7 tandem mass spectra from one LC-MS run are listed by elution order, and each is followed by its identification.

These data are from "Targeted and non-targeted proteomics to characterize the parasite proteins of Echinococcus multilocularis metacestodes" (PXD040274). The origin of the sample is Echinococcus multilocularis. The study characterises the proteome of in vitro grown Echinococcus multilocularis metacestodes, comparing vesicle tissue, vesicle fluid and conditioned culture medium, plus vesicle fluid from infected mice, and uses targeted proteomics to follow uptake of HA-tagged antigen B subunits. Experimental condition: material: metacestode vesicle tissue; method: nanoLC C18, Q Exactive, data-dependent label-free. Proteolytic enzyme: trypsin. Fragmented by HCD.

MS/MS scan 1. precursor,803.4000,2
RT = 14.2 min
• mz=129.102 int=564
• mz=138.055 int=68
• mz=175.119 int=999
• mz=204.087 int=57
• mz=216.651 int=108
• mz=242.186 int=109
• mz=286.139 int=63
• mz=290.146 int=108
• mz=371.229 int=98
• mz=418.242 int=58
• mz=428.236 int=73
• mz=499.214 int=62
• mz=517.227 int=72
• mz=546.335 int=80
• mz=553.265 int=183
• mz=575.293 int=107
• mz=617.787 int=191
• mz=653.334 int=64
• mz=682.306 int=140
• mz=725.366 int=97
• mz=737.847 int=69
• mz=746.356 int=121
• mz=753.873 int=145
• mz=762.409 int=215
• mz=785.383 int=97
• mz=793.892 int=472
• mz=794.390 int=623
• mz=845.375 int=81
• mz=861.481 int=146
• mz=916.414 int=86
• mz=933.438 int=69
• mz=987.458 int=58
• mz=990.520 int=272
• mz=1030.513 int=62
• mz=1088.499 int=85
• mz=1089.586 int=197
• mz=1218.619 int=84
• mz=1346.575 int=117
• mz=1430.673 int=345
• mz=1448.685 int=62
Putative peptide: LKEETAASAEERDR picked at isotope +1
Confidence: very high
Cleavages seen: 8 of 13
Assignments:
• mz=129.102 int=564 <n/a>
• mz=138.055 int=68 <n/a>
• mz=175.119 int=999 <y1>
• mz=204.087 int=57 <n/a>
• mz=216.651 int=108 <n/a>
• mz=242.186 int=109 <b2>
• mz=286.139 int=63 <n/a>
• mz=290.146 int=108 <y2>
• mz=371.229 int=98 <b3>
• mz=418.242 int=58 <n/a>
• mz=428.236 int=73 <y3-H2O>
• mz=499.214 int=62 <n/a>
• mz=517.227 int=72 <n/a>
• mz=546.335 int=80 <n/a>
• mz=553.265 int=183 <y10^2>
• mz=575.293 int=107 <y4>
• mz=617.787 int=191 <y11^2>
• mz=653.334 int=64 <n/a>
• mz=682.306 int=140 <y12^2>
• mz=725.366 int=97 <n/a>
• mz=737.847 int=69 <y13-NH3^2>
• mz=746.356 int=121 <y13^2>
• mz=753.873 int=145 <n/a>
• mz=762.409 int=215 <n/a>
• mz=785.383 int=97 <n/a>
• mz=793.892 int=472 <precursor-H2O^2>
• mz=794.390 int=623 <precursor-NH3^2>
• mz=845.375 int=81 <y7-NH3>
• mz=861.481 int=146 <n/a>
• mz=916.414 int=86 <y8-NH3>
• mz=933.438 int=69 <y8>
• mz=987.458 int=58 <y9-NH3>
• mz=990.520 int=272 <n/a>
• mz=1030.513 int=62 <b10>
• mz=1088.499 int=85 <y10-NH3>
• mz=1089.586 int=197 <n/a>
• mz=1218.619 int=84 <n/a>
• mz=1346.575 int=117 <y12-NH3>
• mz=1430.673 int=345 <b13>
• mz=1448.685 int=62 <n/a>

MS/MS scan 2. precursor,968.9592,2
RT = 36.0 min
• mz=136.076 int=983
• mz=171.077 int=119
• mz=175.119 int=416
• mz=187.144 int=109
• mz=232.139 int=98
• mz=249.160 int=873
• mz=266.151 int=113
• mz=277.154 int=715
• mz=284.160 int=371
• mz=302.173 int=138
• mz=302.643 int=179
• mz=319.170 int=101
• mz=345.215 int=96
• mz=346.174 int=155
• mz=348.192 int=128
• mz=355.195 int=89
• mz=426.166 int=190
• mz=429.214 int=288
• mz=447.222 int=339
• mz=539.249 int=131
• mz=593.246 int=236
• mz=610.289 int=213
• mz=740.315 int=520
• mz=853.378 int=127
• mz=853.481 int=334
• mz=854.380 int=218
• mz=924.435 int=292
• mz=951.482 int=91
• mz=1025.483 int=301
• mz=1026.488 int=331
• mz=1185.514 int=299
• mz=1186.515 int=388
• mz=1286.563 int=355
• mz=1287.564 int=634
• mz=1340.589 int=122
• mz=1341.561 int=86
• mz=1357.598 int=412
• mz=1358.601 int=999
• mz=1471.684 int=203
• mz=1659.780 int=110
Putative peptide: YLSTIATC[Carbamidomethyl]TAIFNC[Carbamidomethyl]SGR picked at isotope +2
Confidence: very high
Cleavages seen: 11 of 16
Source protein: Oxalate:formate antiporter (A0A068Y3N5)
Assignments:
• mz=136.076 int=983 <imm Y>
• mz=171.077 int=119 <n/a>
• mz=175.119 int=416 <y1>
• mz=187.144 int=109 <n/a>
• mz=232.139 int=98 <y2>
• mz=249.160 int=873 <a2>
• mz=266.151 int=113 <n/a>
• mz=277.154 int=715 <b2>
• mz=284.160 int=371 <int. LST-H2O>
• mz=302.173 int=138 <int. LST>
• mz=302.643 int=179 <n/a>
• mz=319.170 int=101 <y3>
• mz=345.215 int=96 <n/a>
• mz=346.174 int=155 <b3-H2O>
• mz=348.192 int=128 <n/a>
• mz=355.195 int=89 <n/a>
• mz=426.166 int=190 <n/a>
• mz=429.214 int=288 <n/a>
• mz=447.222 int=339 <b4-H2O>
• mz=539.249 int=131 <n/a>
• mz=593.246 int=236 <y5>
• mz=610.289 int=213 <n/a>
• mz=740.315 int=520 <y6>
• mz=853.378 int=127 <n/a>
• mz=853.481 int=334 <n/a>
• mz=854.380 int=218 <n/a>
• mz=924.435 int=292 <y8>
• mz=951.482 int=91 <n/a>
• mz=1025.483 int=301 <y9>
• mz=1026.488 int=331 <y9+i>
• mz=1185.514 int=299 <y10>
• mz=1186.515 int=388 <y10+i>
• mz=1286.563 int=355 <y11>
• mz=1287.564 int=634 <y11+i>
• mz=1340.589 int=122 <n/a>
• mz=1341.561 int=86 <n/a>
• mz=1357.598 int=412 <y12>
• mz=1358.601 int=999 <y12+i>
• mz=1471.684 int=203 <n/a>
• mz=1659.780 int=110 <n/a>

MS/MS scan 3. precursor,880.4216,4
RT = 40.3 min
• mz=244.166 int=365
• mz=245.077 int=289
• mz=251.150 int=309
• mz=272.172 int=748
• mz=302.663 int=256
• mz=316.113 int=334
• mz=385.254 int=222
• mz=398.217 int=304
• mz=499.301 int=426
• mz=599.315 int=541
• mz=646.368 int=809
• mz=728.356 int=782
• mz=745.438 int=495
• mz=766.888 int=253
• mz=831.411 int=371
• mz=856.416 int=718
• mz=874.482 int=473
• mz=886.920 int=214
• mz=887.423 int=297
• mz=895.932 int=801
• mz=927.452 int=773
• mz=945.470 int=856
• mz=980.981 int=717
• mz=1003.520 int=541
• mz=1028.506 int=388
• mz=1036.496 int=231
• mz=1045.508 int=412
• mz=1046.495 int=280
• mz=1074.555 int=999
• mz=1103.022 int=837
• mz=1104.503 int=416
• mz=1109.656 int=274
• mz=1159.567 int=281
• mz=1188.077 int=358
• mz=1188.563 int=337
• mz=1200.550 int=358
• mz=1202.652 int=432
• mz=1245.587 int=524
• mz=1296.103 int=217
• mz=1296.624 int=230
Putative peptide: KPSTNAEQATN[Deamidated]GLDEAVEENSEKAEEVFNLPR picked at isotope +1
Confidence: high
Cleavages seen: 23 of 31
Source protein: Mitochondrial import receptor subunit tom70 (EmuJ_001104500, A0A068YET1)
Assignments:
• mz=244.166 int=365 <n/a>
• mz=245.077 int=289 <int. DE>
• mz=251.150 int=309 <n/a>
• mz=272.172 int=748 <y2>
• mz=302.663 int=256 <n/a>
• mz=316.113 int=334 <int. DEA>
• mz=385.254 int=222 <y3>
• mz=398.217 int=304 <n/a>
• mz=499.301 int=426 <y4>
• mz=599.315 int=541 <b6>
• mz=646.368 int=809 <y5>
• mz=728.356 int=782 <b7>
• mz=745.438 int=495 <y6>
• mz=766.888 int=253 <y13^2>
• mz=831.411 int=371 <y14^2>
• mz=856.416 int=718 <b8>
• mz=874.482 int=473 <y7>
• mz=886.920 int=214 <y15-H2O^2>
• mz=887.423 int=297 <y15-NH3^2>
• mz=895.932 int=801 <y15^2>
• mz=927.452 int=773 <b9>
• mz=945.470 int=856 <y16^2>
• mz=980.981 int=717 <y17^2>
• mz=1003.520 int=541 <y8>
• mz=1028.506 int=388 <b10>
• mz=1036.496 int=231 <y18-H2O^2>
• mz=1045.508 int=412 <y18^2>
• mz=1046.495 int=280 <n/a>
• mz=1074.555 int=999 <y9>
• mz=1103.022 int=837 <y19^2>
• mz=1104.503 int=416 <n/a>
• mz=1109.656 int=274 <n/a>
• mz=1159.567 int=281 <y20^2>
• mz=1188.077 int=358 <y21^2>
• mz=1188.563 int=337 <n/a>
• mz=1200.550 int=358 <b12>
• mz=1202.652 int=432 <y10>
• mz=1245.587 int=524 <y22^2>
• mz=1296.103 int=217 <y23^2>
• mz=1296.624 int=230 <b13-NH3>

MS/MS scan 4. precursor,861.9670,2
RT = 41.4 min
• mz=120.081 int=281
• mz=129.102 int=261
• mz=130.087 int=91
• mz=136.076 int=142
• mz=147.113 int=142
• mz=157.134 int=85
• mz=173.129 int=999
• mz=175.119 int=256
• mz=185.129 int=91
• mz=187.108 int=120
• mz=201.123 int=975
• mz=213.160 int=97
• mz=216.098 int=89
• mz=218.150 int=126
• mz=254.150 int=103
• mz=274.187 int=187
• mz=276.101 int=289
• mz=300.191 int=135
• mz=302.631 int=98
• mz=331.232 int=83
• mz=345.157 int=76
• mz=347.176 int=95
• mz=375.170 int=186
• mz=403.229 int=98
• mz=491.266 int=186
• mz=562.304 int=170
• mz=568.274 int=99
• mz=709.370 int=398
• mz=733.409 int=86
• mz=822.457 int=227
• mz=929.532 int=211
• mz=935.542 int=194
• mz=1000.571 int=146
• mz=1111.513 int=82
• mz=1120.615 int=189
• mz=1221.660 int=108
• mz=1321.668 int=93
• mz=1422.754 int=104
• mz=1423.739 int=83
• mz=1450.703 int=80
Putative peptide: TVVSNTGQLIFAC[Carbamidomethyl]LAK picked at isotope +1
Confidence: very high
Cleavages seen: 12 of 15
Source protein: Talin 2 (EmuJ_001166200, A0A068XTY4)
Assignments:
• mz=120.081 int=281 <imm F>
• mz=129.102 int=261 <y1-H2O>
• mz=130.087 int=91 <y1-NH3>
• mz=136.076 int=142 <n/a>
• mz=147.113 int=142 <y1>
• mz=157.134 int=85 <int. LA-CO>
• mz=173.129 int=999 <a2>
• mz=175.119 int=256 <n/a>
• mz=185.129 int=91 <int. LA>
• mz=187.108 int=120 <int. VS>
• mz=201.123 int=975 <b2>
• mz=213.160 int=97 <n/a>
• mz=216.098 int=89 <int. NT>
• mz=218.150 int=126 <y2>
• mz=254.150 int=103 <n/a>
• mz=274.187 int=187 <n/a>
• mz=276.101 int=289 <n/a>
• mz=300.191 int=135 <b3>
• mz=302.631 int=98 <n/a>
• mz=331.232 int=83 <y3>
• mz=345.157 int=76 <int. AC[Carbamidomethyl]L>
• mz=347.176 int=95 <n/a>
• mz=375.170 int=186 <n/a>
• mz=403.229 int=98 <n/a>
• mz=491.266 int=186 <y4>
• mz=562.304 int=170 <y5>
• mz=568.274 int=99 <n/a>
• mz=709.370 int=398 <y6>
• mz=733.409 int=86 <n/a>
• mz=822.457 int=227 <y7>
• mz=929.532 int=211 <n/a>
• mz=935.542 int=194 <y8>
• mz=1000.571 int=146 <n/a>
• mz=1111.513 int=82 <n/a>
• mz=1120.615 int=189 <y10>
• mz=1221.660 int=108 <y11>
• mz=1321.668 int=93 <n/a>
• mz=1422.754 int=104 <y13>
• mz=1423.739 int=83 <n/a>
• mz=1450.703 int=80 <n/a>

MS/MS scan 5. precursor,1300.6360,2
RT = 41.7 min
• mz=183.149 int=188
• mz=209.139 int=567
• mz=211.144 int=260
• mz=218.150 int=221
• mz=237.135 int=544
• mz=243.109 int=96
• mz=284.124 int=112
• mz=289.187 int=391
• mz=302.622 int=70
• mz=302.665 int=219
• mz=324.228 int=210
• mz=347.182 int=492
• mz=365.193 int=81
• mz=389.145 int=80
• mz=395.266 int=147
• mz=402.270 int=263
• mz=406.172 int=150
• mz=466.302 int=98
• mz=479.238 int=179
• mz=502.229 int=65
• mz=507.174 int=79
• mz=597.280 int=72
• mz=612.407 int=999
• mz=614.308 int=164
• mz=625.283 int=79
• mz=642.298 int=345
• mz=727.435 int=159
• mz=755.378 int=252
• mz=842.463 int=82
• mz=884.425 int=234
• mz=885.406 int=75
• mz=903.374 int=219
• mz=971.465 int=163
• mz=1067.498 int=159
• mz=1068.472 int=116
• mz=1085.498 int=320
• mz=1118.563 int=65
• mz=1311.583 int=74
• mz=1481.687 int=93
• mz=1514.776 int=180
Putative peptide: HVQNYLESNPEGLFEDDPLLAAK picked at isotope +1
Confidence: very high
Cleavages seen: 16 of 22
Source protein: Dihydrolipoamide acetyltransferase component of pyruvate dehydrogenase complex (A0A068Y5U3)
Assignments:
• mz=183.149 int=188 <int. PL-CO>
• mz=209.139 int=567 <a2>
• mz=211.144 int=260 <int. PL>
• mz=218.150 int=221 <y2>
• mz=237.135 int=544 <b2>
• mz=243.109 int=96 <int. QN>
• mz=284.124 int=112 <int. PEG>
• mz=289.187 int=391 <y3>
• mz=302.622 int=70 <n/a>
• mz=302.665 int=219 <n/a>
• mz=324.228 int=210 <int. PLL>
• mz=347.182 int=492 <b3-H2O>
• mz=365.193 int=81 <b3>
• mz=389.145 int=80 <n/a>
• mz=395.266 int=147 <int. PLLA>
• mz=402.270 int=263 <y4>
• mz=406.172 int=150 <int. QNY>
• mz=466.302 int=98 <int. PLLAA>
• mz=479.238 int=179 <b4>
• mz=502.229 int=65 <n/a>
• mz=507.174 int=79 <int. FEDD>
• mz=597.280 int=72 <n/a>
• mz=612.407 int=999 <y6>
• mz=614.308 int=164 <a5>
• mz=625.283 int=79 <n/a>
• mz=642.298 int=345 <b5>
• mz=727.435 int=159 <y7>
• mz=755.378 int=252 <b6>
• mz=842.463 int=82 <y8>
• mz=884.425 int=234 <b7>
• mz=885.406 int=75 <n/a>
• mz=903.374 int=219 <n/a>
• mz=971.465 int=163 <b8>
• mz=1067.498 int=159 <b9-H2O>
• mz=1068.472 int=116 <b9-NH3>
• mz=1085.498 int=320 <b9>
• mz=1118.563 int=65 <y10>
• mz=1311.583 int=74 <b11>
• mz=1481.687 int=93 <b13>
• mz=1514.776 int=180 <y14>

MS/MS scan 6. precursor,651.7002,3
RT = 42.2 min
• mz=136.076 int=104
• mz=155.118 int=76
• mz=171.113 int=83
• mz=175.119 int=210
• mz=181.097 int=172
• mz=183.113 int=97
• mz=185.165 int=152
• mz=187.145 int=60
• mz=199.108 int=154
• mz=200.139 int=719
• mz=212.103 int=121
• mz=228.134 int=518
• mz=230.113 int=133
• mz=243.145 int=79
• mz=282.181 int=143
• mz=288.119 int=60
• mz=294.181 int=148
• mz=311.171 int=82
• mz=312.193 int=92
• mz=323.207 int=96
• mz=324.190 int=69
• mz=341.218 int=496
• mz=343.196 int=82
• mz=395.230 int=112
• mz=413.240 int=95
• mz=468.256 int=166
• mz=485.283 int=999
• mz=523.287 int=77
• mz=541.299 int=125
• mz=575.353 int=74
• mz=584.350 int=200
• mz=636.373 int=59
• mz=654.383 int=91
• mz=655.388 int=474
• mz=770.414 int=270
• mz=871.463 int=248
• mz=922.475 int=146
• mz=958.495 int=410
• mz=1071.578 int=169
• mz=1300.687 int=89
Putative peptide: NLLPTITQLSTDAVPNVR picked at isotope +1
Confidence: very high
Cleavages seen: 11 of 17
Source protein: Serine:threonine protein phosphatase 2A 65 kDa (A0A068Y1G7)
Assignments:
• mz=136.076 int=104 <n/a>
• mz=155.118 int=76 <n/a>
• mz=171.113 int=83 <int. AV>
• mz=175.119 int=210 <y1>
• mz=181.097 int=172 <int. PT-H2O>
• mz=183.113 int=97 <n/a>
• mz=185.165 int=152 <n/a>
• mz=187.145 int=60 <n/a>
• mz=199.108 int=154 <int. PT>
• mz=200.139 int=719 <a2>
• mz=212.103 int=121 <int. PN>
• mz=228.134 int=518 <b2>
• mz=230.113 int=133 <int. TQ>
• mz=243.145 int=79 <y4^2>
• mz=282.181 int=143 <n/a>
• mz=288.119 int=60 <int. TDA>
• mz=294.181 int=148 <int. LPT-H2O>
• mz=311.171 int=82 <int. VPN>
• mz=312.193 int=92 <int. LPT>
• mz=323.207 int=96 <b3-H2O>
• mz=324.190 int=69 <b3-NH3>
• mz=341.218 int=496 <b3>
• mz=343.196 int=82 <int. ITQ>
• mz=395.230 int=112 <n/a>
• mz=413.240 int=95 <int. PTIT>
• mz=468.256 int=166 <y4-NH3>
• mz=485.283 int=999 <y4>
• mz=523.287 int=77 <n/a>
• mz=541.299 int=125 <int. PTITQ>
• mz=575.353 int=74 <n/a>
• mz=584.350 int=200 <y5>
• mz=636.373 int=59 <n/a>
• mz=654.383 int=91 <int. PTITQL>
• mz=655.388 int=474 <y6>
• mz=770.414 int=270 <y7>
• mz=871.463 int=248 <y8>
• mz=922.475 int=146 <n/a>
• mz=958.495 int=410 <y9>
• mz=1071.578 int=169 <y10>
• mz=1300.687 int=89 <y12>

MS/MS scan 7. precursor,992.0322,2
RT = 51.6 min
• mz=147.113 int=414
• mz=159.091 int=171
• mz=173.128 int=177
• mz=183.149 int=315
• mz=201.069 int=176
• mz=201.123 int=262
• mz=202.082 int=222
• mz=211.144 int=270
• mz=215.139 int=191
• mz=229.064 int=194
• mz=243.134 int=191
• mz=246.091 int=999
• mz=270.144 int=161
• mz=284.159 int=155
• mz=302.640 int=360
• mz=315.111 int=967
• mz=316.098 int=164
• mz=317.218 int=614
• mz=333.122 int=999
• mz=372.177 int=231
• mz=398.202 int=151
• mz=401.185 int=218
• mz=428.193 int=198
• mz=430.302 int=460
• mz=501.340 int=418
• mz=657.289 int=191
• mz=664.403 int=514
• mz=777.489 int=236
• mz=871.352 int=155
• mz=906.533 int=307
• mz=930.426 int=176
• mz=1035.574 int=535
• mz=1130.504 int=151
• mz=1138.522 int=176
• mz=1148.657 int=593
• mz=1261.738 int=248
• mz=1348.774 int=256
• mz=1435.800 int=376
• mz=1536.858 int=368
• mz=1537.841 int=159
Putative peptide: MNSLTSSLLEEIYALGLK picked at isotope +1
Confidence: very high
Cleavages seen: 15 of 17
Source protein: Prostaglandin H2 D isomerase (EmuJ_000459050, A0A068Y500)
Assignments:
• mz=147.113 int=414 <y1>
• mz=159.091 int=171 <n/a>
• mz=173.128 int=177 <int. SL-CO>
• mz=183.149 int=315 <n/a>
• mz=201.069 int=176 <n/a>
• mz=201.123 int=262 <int. SL>
• mz=202.082 int=222 <int. NS>
• mz=211.144 int=270 <n/a>
• mz=215.139 int=191 <int. LT>
• mz=229.064 int=194 <b2-NH3>
• mz=243.134 int=191 <int. LE>
• mz=246.091 int=999 <b2>
• mz=270.144 int=161 <n/a>
• mz=284.159 int=155 <n/a>
• mz=302.640 int=360 <n/a>
• mz=315.111 int=967 <b3-H2O>
• mz=316.098 int=164 <b3-NH3>
• mz=317.218 int=614 <y3>
• mz=333.122 int=999 <b3>
• mz=372.177 int=231 <int. LEE>
• mz=398.202 int=151 <n/a>
• mz=401.185 int=218 <n/a>
• mz=428.193 int=198 <b4-H2O>
• mz=430.302 int=460 <y4>
• mz=501.340 int=418 <y5>
• mz=657.289 int=191 <n/a>
• mz=664.403 int=514 <y6>
• mz=777.489 int=236 <y7>
• mz=871.352 int=155 <n/a>
• mz=906.533 int=307 <y8>
• mz=930.426 int=176 <n/a>
• mz=1035.574 int=535 <y9>
• mz=1130.504 int=151 <n/a>
• mz=1138.522 int=176 <n/a>
• mz=1148.657 int=593 <y10>
• mz=1261.738 int=248 <y11>
• mz=1348.774 int=256 <y12>
• mz=1435.800 int=376 <y13>
• mz=1536.858 int=368 <y14>
• mz=1537.841 int=159 <n/a>